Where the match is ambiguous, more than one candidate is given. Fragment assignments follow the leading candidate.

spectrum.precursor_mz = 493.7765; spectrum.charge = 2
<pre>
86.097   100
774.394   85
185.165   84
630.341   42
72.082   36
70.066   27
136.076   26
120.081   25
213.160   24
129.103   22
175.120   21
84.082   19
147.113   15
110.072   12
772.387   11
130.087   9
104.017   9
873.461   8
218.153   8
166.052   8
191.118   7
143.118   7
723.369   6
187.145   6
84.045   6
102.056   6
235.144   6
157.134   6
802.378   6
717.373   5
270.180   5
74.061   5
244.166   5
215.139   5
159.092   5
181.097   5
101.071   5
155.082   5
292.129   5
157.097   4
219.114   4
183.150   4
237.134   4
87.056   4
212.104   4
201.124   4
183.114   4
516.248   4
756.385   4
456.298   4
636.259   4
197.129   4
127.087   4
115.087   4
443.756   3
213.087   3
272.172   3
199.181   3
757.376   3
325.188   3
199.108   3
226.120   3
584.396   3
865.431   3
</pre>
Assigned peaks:
175.120: y1
630.341: y5
717.373: y6
774.394: y7
873.461: y8
213.160: b2
270.180: b3
756.385: y7-H2O
185.165: a2
129.103: internal VG-CO
157.097: internal VG
70.066: immonium P
72.082: immonium V
86.097: immonium L/I
ID: LVGSPC(+71.04)AIR, 70%

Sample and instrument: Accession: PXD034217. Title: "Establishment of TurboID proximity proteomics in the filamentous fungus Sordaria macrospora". The material is from Sordaria macrospora. Sample conditions: material: mycelium; medium: Sordaria Westergaard's medium with 50 nM biotin and 40 mg/L arginine; time: 4 days growth; treatment: biotin boost 10 µM, 30 min; extract: biotin affinity purification (Strep-Tactin). Digestion: trypsin. The instrument used was Q Exactive HF. The software merged each recognised isotope cluster into one peak at charge 1.